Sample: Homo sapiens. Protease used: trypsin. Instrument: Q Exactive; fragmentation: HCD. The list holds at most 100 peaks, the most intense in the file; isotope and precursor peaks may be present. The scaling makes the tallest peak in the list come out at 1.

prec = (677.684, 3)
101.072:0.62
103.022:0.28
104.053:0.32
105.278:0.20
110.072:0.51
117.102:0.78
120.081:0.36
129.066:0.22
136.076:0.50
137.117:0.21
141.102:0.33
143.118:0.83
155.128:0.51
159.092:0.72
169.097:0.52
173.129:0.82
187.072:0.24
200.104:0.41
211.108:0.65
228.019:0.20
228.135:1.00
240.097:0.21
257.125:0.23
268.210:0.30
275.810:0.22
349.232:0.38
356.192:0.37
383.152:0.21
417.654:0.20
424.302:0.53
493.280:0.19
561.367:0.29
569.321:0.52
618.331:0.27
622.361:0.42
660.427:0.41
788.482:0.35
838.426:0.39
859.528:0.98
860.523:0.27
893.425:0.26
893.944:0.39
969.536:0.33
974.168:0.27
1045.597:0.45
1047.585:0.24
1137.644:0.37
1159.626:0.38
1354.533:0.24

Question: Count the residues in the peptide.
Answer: The peptide is 18 residues long.

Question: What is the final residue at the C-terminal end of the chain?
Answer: Lysine (K)

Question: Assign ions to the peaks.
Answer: 155.128 -> y1 +K[+8.0142]; 268.210 -> y2 +L; 424.302 -> y4 +GV; 561.367 -> y5 +H; 660.427 -> y6 +V; 788.482 -> y7 +Q; 859.528 -> y8 +A; 1045.597 -> y9 +W; 1159.626 -> y10 +N; 838.426 -> y15++; 228.135 -> b2 +VQ; 356.192 -> b3 +Q; 137.117 -> y1-H2O; 893.944 -> y16-NH3++; 211.108 -> b2-NH3; 129.066 -> AG internal; 187.072 -> GE internal; 200.104 -> QA internal; 257.125 -> QQ internal; 101.072 -> imm Q; 104.053 -> imm M; 110.072 -> imm H; 159.092 -> imm W

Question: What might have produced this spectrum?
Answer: VQQAGEMQNWAQVHGVLK[+8.0142] (99%)

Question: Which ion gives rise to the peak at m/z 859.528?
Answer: The m/z 859.528 peak is y8, meaning the last 8 residues (AQVHGVLK), charge 1+.